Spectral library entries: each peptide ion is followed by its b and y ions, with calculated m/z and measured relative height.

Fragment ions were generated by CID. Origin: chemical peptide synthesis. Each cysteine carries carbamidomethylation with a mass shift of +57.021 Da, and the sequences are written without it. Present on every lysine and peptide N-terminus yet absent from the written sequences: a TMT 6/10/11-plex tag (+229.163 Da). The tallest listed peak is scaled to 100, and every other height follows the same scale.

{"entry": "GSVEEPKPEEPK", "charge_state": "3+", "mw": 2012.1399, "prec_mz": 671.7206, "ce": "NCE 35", "peakList": [
  {"mz": 287.192, "intensity": 3.00, "annotation": "b1"},
  {"mz": 374.224, "intensity": 7.00, "annotation": "b2"},
  {"mz": 376.276, "intensity": 9.00, "annotation": "y1"},
  {"mz": 473.328, "intensity": 83.98, "annotation": "y2"},
  {"mz": 593.366, "intensity": 79.00, "annotation": "y6(2+)"},
  {"mz": 602.371, "intensity": 48.00, "annotation": "y3"},
  {"mz": 641.892, "intensity": 100.00, "annotation": "y7(2+)"},
  {"mz": 706.395, "intensity": 33.01, "annotation": "b9(2+)"},
  {"mz": 731.414, "intensity": 77.00, "annotation": "y4"},
  {"mz": 770.917, "intensity": 93.99, "annotation": "b10(2+)"},
  {"mz": 819.443, "intensity": 3.00, "annotation": "b11(2+)"},
  {"mz": 820.469, "intensity": 7.00, "annotation": "y10(2+)"},
  {"mz": 828.466, "intensity": 79.98, "annotation": "y5"},
  {"mz": 863.985, "intensity": 7.00, "annotation": "y11(2+)"},
  {"mz": 1185.724, "intensity": 6.00, "annotation": "y6"},
  {"mz": 1282.777, "intensity": 3.00, "annotation": "y7"},
  {"mz": 1411.820, "intensity": 1.00, "annotation": "y8"},
  {"mz": 1540.862, "intensity": 1.00, "annotation": "y9"}
]}

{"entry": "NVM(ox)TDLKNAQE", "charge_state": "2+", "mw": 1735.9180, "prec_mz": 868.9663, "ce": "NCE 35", "peakList": [
  {"mz": 344.213, "intensity": 14.28, "annotation": "b1"},
  {"mz": 443.282, "intensity": 14.28, "annotation": "b2"},
  {"mz": 638.870, "intensity": 14.28, "annotation": "b7(2+)"},
  {"mz": 695.892, "intensity": 28.56, "annotation": "b8(2+)"},
  {"mz": 731.410, "intensity": 28.56, "annotation": "b9(2+)"},
  {"mz": 795.440, "intensity": 57.13, "annotation": "b10(2+)"},
  {"mz": 806.392, "intensity": 57.13, "annotation": "b5"},
  {"mz": 818.457, "intensity": 14.28, "annotation": "y5"},
  {"mz": 931.541, "intensity": 100.00, "annotation": "y6"},
  {"mz": 1147.616, "intensity": 14.28, "annotation": "y8"}
]}

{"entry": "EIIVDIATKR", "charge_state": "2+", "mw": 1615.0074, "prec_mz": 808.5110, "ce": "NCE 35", "peakList": [
  {"mz": 359.213, "intensity": 19.87, "annotation": "b1"},
  {"mz": 409.276, "intensity": 6.41, "annotation": "y5(2+)"},
  {"mz": 466.790, "intensity": 1.28, "annotation": "y6(2+)"},
  {"mz": 472.297, "intensity": 21.79, "annotation": "b2"},
  {"mz": 516.324, "intensity": 1.28, "annotation": "y7(2+)"},
  {"mz": 532.377, "intensity": 2.56, "annotation": "y2"},
  {"mz": 572.866, "intensity": 1.28, "annotation": "y8(2+)"},
  {"mz": 585.381, "intensity": 21.15, "annotation": "b3"},
  {"mz": 629.408, "intensity": 12.18, "annotation": "y9(2+)"},
  {"mz": 633.424, "intensity": 5.77, "annotation": "y3"},
  {"mz": 684.449, "intensity": 14.10, "annotation": "b4"},
  {"mz": 704.462, "intensity": 9.61, "annotation": "y4"},
  {"mz": 721.455, "intensity": 12.18, "annotation": "b9(2+)"},
  {"mz": 799.476, "intensity": 100.00, "annotation": "b5"},
  {"mz": 817.546, "intensity": 64.11, "annotation": "y5"},
  {"mz": 912.560, "intensity": 5.77, "annotation": "b6"},
  {"mz": 932.573, "intensity": 16.03, "annotation": "y6"},
  {"mz": 983.597, "intensity": 5.77, "annotation": "b7"},
  {"mz": 1031.641, "intensity": 20.51, "annotation": "y7"},
  {"mz": 1084.645, "intensity": 3.20, "annotation": "b8"},
  {"mz": 1144.725, "intensity": 19.87, "annotation": "y8"},
  {"mz": 1257.809, "intensity": 14.10, "annotation": "y9"},
  {"mz": 1441.903, "intensity": 6.41, "annotation": "b9"}
]}

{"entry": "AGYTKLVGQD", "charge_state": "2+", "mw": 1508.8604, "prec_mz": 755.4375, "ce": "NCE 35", "peakList": [
  {"mz": 301.207, "intensity": 6.00, "annotation": "b1"},
  {"mz": 358.229, "intensity": 4.00, "annotation": "b2"},
  {"mz": 418.193, "intensity": 1.00, "annotation": "y4"},
  {"mz": 490.302, "intensity": 28.00, "annotation": "b5(2+)"},
  {"mz": 521.292, "intensity": 8.00, "annotation": "b3"},
  {"mz": 546.845, "intensity": 83.01, "annotation": "b6(2+)"},
  {"mz": 596.379, "intensity": 100.00, "annotation": "b7(2+)"},
  {"mz": 622.340, "intensity": 5.00, "annotation": "b4"},
  {"mz": 624.889, "intensity": 22.00, "annotation": "b8(2+)"},
  {"mz": 688.919, "intensity": 87.99, "annotation": "b9(2+)"},
  {"mz": 888.535, "intensity": 7.00, "annotation": "y6"},
  {"mz": 979.598, "intensity": 5.00, "annotation": "b5"},
  {"mz": 989.583, "intensity": 9.00, "annotation": "y7"},
  {"mz": 1092.682, "intensity": 5.00, "annotation": "b6"},
  {"mz": 1152.646, "intensity": 2.00, "annotation": "y8"},
  {"mz": 1191.750, "intensity": 4.00, "annotation": "b7"},
  {"mz": 1209.668, "intensity": 11.00, "annotation": "y9"},
  {"mz": 1248.772, "intensity": 2.00, "annotation": "b8"}
]}

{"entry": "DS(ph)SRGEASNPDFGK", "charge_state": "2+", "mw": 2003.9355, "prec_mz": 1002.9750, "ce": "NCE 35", "peakList": [
  {"mz": 345.197, "intensity": 12.00, "annotation": "b1"},
  {"mz": 376.276, "intensity": 39.99, "annotation": "y1"},
  {"mz": 433.297, "intensity": 10.00, "annotation": "y2"},
  {"mz": 497.264, "intensity": 3.00, "annotation": "y7(2+)"},
  {"mz": 506.719, "intensity": 6.00, "annotation": "b7(2+)"},
  {"mz": 512.195, "intensity": 4.00, "annotation": "b2"},
  {"mz": 532.782, "intensity": 3.00, "annotation": "y8(2+)"},
  {"mz": 550.235, "intensity": 1.00, "annotation": "b8(2+)"},
  {"mz": 580.366, "intensity": 100.00, "annotation": "y3"},
  {"mz": 597.304, "intensity": 1.00, "annotation": "y9(2+)"},
  {"mz": 599.228, "intensity": 3.00, "annotation": "b3"},
  {"mz": 625.814, "intensity": 5.00, "annotation": "y10(2+)"},
  {"mz": 655.782, "intensity": 11.00, "annotation": "b10(2+)"},
  {"mz": 695.393, "intensity": 9.00, "annotation": "y4"},
  {"mz": 703.865, "intensity": 13.00, "annotation": "y11(2+)"},
  {"mz": 713.296, "intensity": 9.00, "annotation": "b11(2+)"},
  {"mz": 747.381, "intensity": 20.00, "annotation": "y12(2+)"},
  {"mz": 755.329, "intensity": 20.00, "annotation": "b4"},
  {"mz": 786.830, "intensity": 11.00, "annotation": "b12(2+)"},
  {"mz": 792.445, "intensity": 33.01, "annotation": "y5"},
  {"mz": 812.350, "intensity": 6.00, "annotation": "b5"},
  {"mz": 815.341, "intensity": 58.01, "annotation": "b13(2+)"},
  {"mz": 830.880, "intensity": 37.99, "annotation": "y13(2+)"},
  {"mz": 906.488, "intensity": 23.00, "annotation": "y6"},
  {"mz": 941.393, "intensity": 85.99, "annotation": "b6"},
  {"mz": 993.520, "intensity": 39.99, "annotation": "y7"},
  {"mz": 1012.430, "intensity": 2.00, "annotation": "b7"},
  {"mz": 1064.557, "intensity": 18.01, "annotation": "y8"},
  {"mz": 1099.462, "intensity": 2.00, "annotation": "b8"},
  {"mz": 1193.600, "intensity": 5.00, "annotation": "y9"},
  {"mz": 1213.505, "intensity": 13.00, "annotation": "b9"},
  {"mz": 1250.621, "intensity": 20.00, "annotation": "y10"},
  {"mz": 1310.557, "intensity": 4.00, "annotation": "b10"},
  {"mz": 1406.723, "intensity": 7.00, "annotation": "y11"},
  {"mz": 1425.584, "intensity": 58.98, "annotation": "b11"},
  {"mz": 1493.755, "intensity": 9.00, "annotation": "y12"},
  {"mz": 1572.653, "intensity": 4.00, "annotation": "b12"},
  {"mz": 1629.674, "intensity": 4.00, "annotation": "b13"},
  {"mz": 1660.753, "intensity": 20.00, "annotation": "y13"}
]}

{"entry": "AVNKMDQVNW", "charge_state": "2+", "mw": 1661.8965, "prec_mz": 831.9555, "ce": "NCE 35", "peakList": [
  {"mz": 301.207, "intensity": 3.00, "annotation": "b1"},
  {"mz": 319.140, "intensity": 1.00, "annotation": "y2"},
  {"mz": 400.276, "intensity": 2.00, "annotation": "b2"},
  {"mz": 501.812, "intensity": 4.00, "annotation": "b5(2+)"},
  {"mz": 514.319, "intensity": 1.00, "annotation": "b3"},
  {"mz": 546.267, "intensity": 1.00, "annotation": "y4"},
  {"mz": 559.326, "intensity": 45.00, "annotation": "b6(2+)"},
  {"mz": 623.355, "intensity": 28.00, "annotation": "b7(2+)"},
  {"mz": 672.889, "intensity": 34.01, "annotation": "b8(2+)"},
  {"mz": 681.856, "intensity": 1.00, "annotation": "y9(2+)"},
  {"mz": 729.911, "intensity": 100.00, "annotation": "b9(2+)"},
  {"mz": 792.334, "intensity": 1.00, "annotation": "y6"},
  {"mz": 871.577, "intensity": 1.00, "annotation": "b4"},
  {"mz": 1002.617, "intensity": 2.00, "annotation": "b5"},
  {"mz": 1117.644, "intensity": 10.00, "annotation": "b6"},
  {"mz": 1245.703, "intensity": 2.00, "annotation": "b7"},
  {"mz": 1263.635, "intensity": 3.00, "annotation": "y8"},
  {"mz": 1344.771, "intensity": 2.00, "annotation": "b8"},
  {"mz": 1362.704, "intensity": 2.00, "annotation": "y9"}
]}

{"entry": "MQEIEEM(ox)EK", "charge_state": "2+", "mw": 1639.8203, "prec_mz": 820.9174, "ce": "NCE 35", "peakList": [
  {"mz": 376.276, "intensity": 100.00, "annotation": "y1"},
  {"mz": 618.312, "intensity": 50.00, "annotation": "b3"},
  {"mz": 781.396, "intensity": 100.00, "annotation": "y4"},
  {"mz": 860.439, "intensity": 50.00, "annotation": "b5"},
  {"mz": 1265.559, "intensity": 50.00, "annotation": "b8"}
]}

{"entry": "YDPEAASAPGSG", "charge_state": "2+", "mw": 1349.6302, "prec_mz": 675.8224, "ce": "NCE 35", "peakList": [
  {"mz": 317.146, "intensity": 54.98, "annotation": "y4"},
  {"mz": 388.183, "intensity": 5.00, "annotation": "y5"},
  {"mz": 475.215, "intensity": 4.00, "annotation": "y6"},
  {"mz": 546.252, "intensity": 2.00, "annotation": "y7"},
  {"mz": 617.289, "intensity": 3.00, "annotation": "y8"},
  {"mz": 734.356, "intensity": 1.00, "annotation": "b4"},
  {"mz": 805.393, "intensity": 2.00, "annotation": "b5"},
  {"mz": 876.430, "intensity": 7.00, "annotation": "b6"},
  {"mz": 963.462, "intensity": 8.00, "annotation": "b7"},
  {"mz": 1034.499, "intensity": 100.00, "annotation": "b8"}
]}

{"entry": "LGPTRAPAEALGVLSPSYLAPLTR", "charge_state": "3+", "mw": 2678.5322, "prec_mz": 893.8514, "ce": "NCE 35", "peakList": [
  {"mz": 343.254, "intensity": 2.00, "annotation": "b1"},
  {"mz": 377.742, "intensity": 1.00, "annotation": "b5(2+)"},
  {"mz": 400.276, "intensity": 1.00, "annotation": "b2"},
  {"mz": 486.303, "intensity": 12.00, "annotation": "y4"},
  {"mz": 497.328, "intensity": 2.00, "annotation": "b3"},
  {"mz": 509.290, "intensity": 7.00, "annotation": "y9(2+)"},
  {"mz": 552.806, "intensity": 3.00, "annotation": "y10(2+)"},
  {"mz": 557.341, "intensity": 10.00, "annotation": "y5"},
  {"mz": 561.827, "intensity": 18.01, "annotation": "b9(2+)"},
  {"mz": 597.346, "intensity": 14.00, "annotation": "b10(2+)"},
  {"mz": 653.888, "intensity": 22.00, "annotation": "b11(2+)"},
  {"mz": 670.425, "intensity": 10.00, "annotation": "y6"},
  {"mz": 682.398, "intensity": 50.98, "annotation": "b12(2+)"},
  {"mz": 731.933, "intensity": 100.00, "annotation": "b13(2+)"},
  {"mz": 754.477, "intensity": 1.00, "annotation": "b5"},
  {"mz": 779.454, "intensity": 2.00, "annotation": "y15(2+)"},
  {"mz": 788.475, "intensity": 64.99, "annotation": "b14(2+)"},
  {"mz": 825.514, "intensity": 2.00, "annotation": "b6"},
  {"mz": 831.991, "intensity": 66.99, "annotation": "b15(2+)"},
  {"mz": 833.488, "intensity": 7.00, "annotation": "y7"},
  {"mz": 879.493, "intensity": 2.00, "annotation": "y17(2+)"},
  {"mz": 880.517, "intensity": 1.00, "annotation": "b16(2+)"},
  {"mz": 920.520, "intensity": 8.00, "annotation": "y8"},
  {"mz": 924.033, "intensity": 3.00, "annotation": "b17(2+)"},
  {"mz": 1005.565, "intensity": 6.00, "annotation": "b18(2+)"},
  {"mz": 1017.573, "intensity": 75.98, "annotation": "y9"},
  {"mz": 1062.107, "intensity": 14.00, "annotation": "b19(2+)"},
  {"mz": 1097.625, "intensity": 22.00, "annotation": "b20(2+)"},
  {"mz": 1104.605, "intensity": 54.98, "annotation": "y10"},
  {"mz": 1122.647, "intensity": 3.00, "annotation": "b9"},
  {"mz": 1140.639, "intensity": 5.00, "annotation": "y22(2+)"},
  {"mz": 1169.150, "intensity": 15.00, "annotation": "y23(2+)"},
  {"mz": 1193.684, "intensity": 4.00, "annotation": "b10"},
  {"mz": 1202.694, "intensity": 1.00, "annotation": "b22(2+)"},
  {"mz": 1217.689, "intensity": 34.01, "annotation": "y11"},
  {"mz": 1253.218, "intensity": 2.00, "annotation": "b23(2+)"},
  {"mz": 1306.768, "intensity": 4.00, "annotation": "b11"},
  {"mz": 1316.757, "intensity": 3.00, "annotation": "y12"},
  {"mz": 1363.790, "intensity": 6.00, "annotation": "b12"},
  {"mz": 1373.779, "intensity": 10.00, "annotation": "y13"},
  {"mz": 1462.858, "intensity": 6.00, "annotation": "b13"},
  {"mz": 1486.863, "intensity": 1.00, "annotation": "y14"},
  {"mz": 1557.900, "intensity": 3.00, "annotation": "y15"},
  {"mz": 1575.942, "intensity": 5.00, "annotation": "b14"},
  {"mz": 1662.974, "intensity": 6.00, "annotation": "b15"}
]}

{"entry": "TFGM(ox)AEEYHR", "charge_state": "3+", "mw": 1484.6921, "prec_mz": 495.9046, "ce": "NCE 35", "peakList": [
  {"mz": 175.119, "intensity": 9.52, "annotation": "y1"},
  {"mz": 238.124, "intensity": 4.76, "annotation": "y3(2+)"},
  {"mz": 302.646, "intensity": 4.76, "annotation": "y4(2+)"},
  {"mz": 312.178, "intensity": 11.90, "annotation": "y2"},
  {"mz": 331.218, "intensity": 4.76, "annotation": "b1"},
  {"mz": 367.167, "intensity": 7.14, "annotation": "y5(2+)"},
  {"mz": 402.685, "intensity": 21.42, "annotation": "y6(2+)"},
  {"mz": 475.241, "intensity": 100.00, "annotation": "y3"},
  {"mz": 476.203, "intensity": 21.42, "annotation": "y7(2+)"},
  {"mz": 478.286, "intensity": 16.66, "annotation": "b2"},
  {"mz": 535.308, "intensity": 52.39, "annotation": "b3"},
  {"mz": 604.284, "intensity": 59.52, "annotation": "y4"},
  {"mz": 656.297, "intensity": 14.28, "annotation": "b9(2+)"},
  {"mz": 682.343, "intensity": 42.85, "annotation": "b4"},
  {"mz": 733.326, "intensity": 26.20, "annotation": "y5"},
  {"mz": 753.380, "intensity": 19.04, "annotation": "b5"},
  {"mz": 804.363, "intensity": 19.04, "annotation": "y6"},
  {"mz": 882.423, "intensity": 4.76, "annotation": "b6"},
  {"mz": 1011.465, "intensity": 4.76, "annotation": "b7"}
]}

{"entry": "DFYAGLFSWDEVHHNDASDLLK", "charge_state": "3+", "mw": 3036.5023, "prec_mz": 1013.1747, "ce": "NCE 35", "peakList": [
  {"mz": 345.197, "intensity": 14.28, "annotation": "b1"},
  {"mz": 359.239, "intensity": 7.14, "annotation": "y4(2+)"},
  {"mz": 376.276, "intensity": 100.00, "annotation": "y1"},
  {"mz": 489.360, "intensity": 28.56, "annotation": "y2"},
  {"mz": 492.266, "intensity": 14.28, "annotation": "b2"},
  {"mz": 552.809, "intensity": 7.14, "annotation": "y8(2+)"},
  {"mz": 602.444, "intensity": 64.31, "annotation": "y3"},
  {"mz": 621.338, "intensity": 35.72, "annotation": "y9(2+)"},
  {"mz": 655.329, "intensity": 28.56, "annotation": "b3"},
  {"mz": 689.867, "intensity": 28.56, "annotation": "y10(2+)"},
  {"mz": 717.471, "intensity": 78.56, "annotation": "y4"},
  {"mz": 726.366, "intensity": 35.72, "annotation": "b4"},
  {"mz": 739.402, "intensity": 14.28, "annotation": "y11(2+)"},
  {"mz": 783.387, "intensity": 35.72, "annotation": "b5"},
  {"mz": 803.923, "intensity": 21.42, "annotation": "y12(2+)"},
  {"mz": 804.503, "intensity": 42.85, "annotation": "y5"},
  {"mz": 861.436, "intensity": 21.42, "annotation": "y13(2+)"},
  {"mz": 875.540, "intensity": 71.44, "annotation": "y6"},
  {"mz": 896.472, "intensity": 57.13, "annotation": "b6"},
  {"mz": 898.928, "intensity": 50.00, "annotation": "b13(2+)"},
  {"mz": 954.476, "intensity": 42.85, "annotation": "y14(2+)"},
  {"mz": 967.457, "intensity": 64.31, "annotation": "b14(2+)"},
  {"mz": 990.567, "intensity": 92.87, "annotation": "y7"},
  {"mz": 997.992, "intensity": 21.42, "annotation": "y15(2+)"},
  {"mz": 1024.479, "intensity": 14.28, "annotation": "b15(2+)"},
  {"mz": 1043.540, "intensity": 28.56, "annotation": "b7"},
  {"mz": 1071.526, "intensity": 35.72, "annotation": "y16(2+)"},
  {"mz": 1081.992, "intensity": 35.72, "annotation": "b16(2+)"},
  {"mz": 1104.610, "intensity": 85.69, "annotation": "y8"},
  {"mz": 1117.511, "intensity": 21.42, "annotation": "b17(2+)"},
  {"mz": 1128.068, "intensity": 14.28, "annotation": "y17(2+)"},
  {"mz": 1130.572, "intensity": 28.56, "annotation": "b8"},
  {"mz": 1156.579, "intensity": 21.42, "annotation": "y18(2+)"},
  {"mz": 1161.027, "intensity": 7.14, "annotation": "b18(2+)"},
  {"mz": 1192.098, "intensity": 14.28, "annotation": "y19(2+)"},
  {"mz": 1218.540, "intensity": 78.56, "annotation": "b19(2+)"},
  {"mz": 1241.669, "intensity": 71.44, "annotation": "y9"},
  {"mz": 1273.629, "intensity": 21.42, "annotation": "y20(2+)"},
  {"mz": 1275.082, "intensity": 21.42, "annotation": "b20(2+)"},
  {"mz": 1316.651, "intensity": 14.28, "annotation": "b9"},
  {"mz": 1331.624, "intensity": 28.56, "annotation": "b21(2+)"},
  {"mz": 1347.163, "intensity": 14.28, "annotation": "y21(2+)"},
  {"mz": 1378.728, "intensity": 21.42, "annotation": "y10"},
  {"mz": 1431.678, "intensity": 35.72, "annotation": "b10"},
  {"mz": 1560.721, "intensity": 28.56, "annotation": "b11"},
  {"mz": 1659.789, "intensity": 35.72, "annotation": "b12"},
  {"mz": 1796.848, "intensity": 21.42, "annotation": "b13"}
]}

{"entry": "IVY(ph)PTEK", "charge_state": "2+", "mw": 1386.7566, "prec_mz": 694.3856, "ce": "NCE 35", "peakList": [
  {"mz": 343.254, "intensity": 40.99, "annotation": "b1"},
  {"mz": 376.276, "intensity": 30.00, "annotation": "y1"},
  {"mz": 442.323, "intensity": 25.00, "annotation": "b2"},
  {"mz": 473.728, "intensity": 1.00, "annotation": "y5(2+)"},
  {"mz": 505.318, "intensity": 8.00, "annotation": "y2"},
  {"mz": 523.262, "intensity": 2.00, "annotation": "y6(2+)"},
  {"mz": 606.366, "intensity": 6.00, "annotation": "y3"},
  {"mz": 685.352, "intensity": 100.00, "annotation": "b3"},
  {"mz": 703.419, "intensity": 45.00, "annotation": "y4"},
  {"mz": 883.453, "intensity": 1.00, "annotation": "b5"},
  {"mz": 946.448, "intensity": 25.00, "annotation": "y5"},
  {"mz": 1012.495, "intensity": 15.00, "annotation": "b6"},
  {"mz": 1045.517, "intensity": 54.00, "annotation": "y6"}
]}

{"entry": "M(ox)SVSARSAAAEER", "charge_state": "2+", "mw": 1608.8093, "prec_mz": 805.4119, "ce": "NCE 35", "peakList": [
  {"mz": 304.162, "intensity": 95.02, "annotation": "y2"},
  {"mz": 433.204, "intensity": 3.00, "annotation": "y3"},
  {"mz": 445.228, "intensity": 1.00, "annotation": "y8(2+)"},
  {"mz": 464.238, "intensity": 1.00, "annotation": "b2"},
  {"mz": 480.746, "intensity": 5.00, "annotation": "y9(2+)"},
  {"mz": 504.241, "intensity": 4.00, "annotation": "y4"},
  {"mz": 524.263, "intensity": 1.00, "annotation": "y10(2+)"},
  {"mz": 553.795, "intensity": 4.00, "annotation": "b9(2+)"},
  {"mz": 563.306, "intensity": 5.00, "annotation": "b3"},
  {"mz": 573.797, "intensity": 9.00, "annotation": "y11(2+)"},
  {"mz": 575.278, "intensity": 5.00, "annotation": "y5"},
  {"mz": 589.313, "intensity": 2.00, "annotation": "b10(2+)"},
  {"mz": 617.313, "intensity": 11.00, "annotation": "y12(2+)"},
  {"mz": 646.315, "intensity": 11.00, "annotation": "y6"},
  {"mz": 650.338, "intensity": 4.00, "annotation": "b4"},
  {"mz": 653.835, "intensity": 8.00, "annotation": "b11(2+)"},
  {"mz": 718.356, "intensity": 37.99, "annotation": "b12(2+)"},
  {"mz": 721.375, "intensity": 4.00, "annotation": "b5"},
  {"mz": 733.348, "intensity": 18.99, "annotation": "y7"},
  {"mz": 877.476, "intensity": 10.00, "annotation": "b6"},
  {"mz": 889.449, "intensity": 2.00, "annotation": "y8"},
  {"mz": 964.508, "intensity": 2.00, "annotation": "b7"},
  {"mz": 1035.545, "intensity": 3.00, "annotation": "b8"},
  {"mz": 1047.518, "intensity": 2.00, "annotation": "y10"},
  {"mz": 1106.583, "intensity": 2.00, "annotation": "b9"},
  {"mz": 1146.586, "intensity": 2.00, "annotation": "y11"},
  {"mz": 1177.620, "intensity": 3.00, "annotation": "b10"},
  {"mz": 1233.618, "intensity": 4.00, "annotation": "y12"},
  {"mz": 1306.662, "intensity": 100.00, "annotation": "b11"},
  {"mz": 1435.705, "intensity": 45.00, "annotation": "b12"}
]}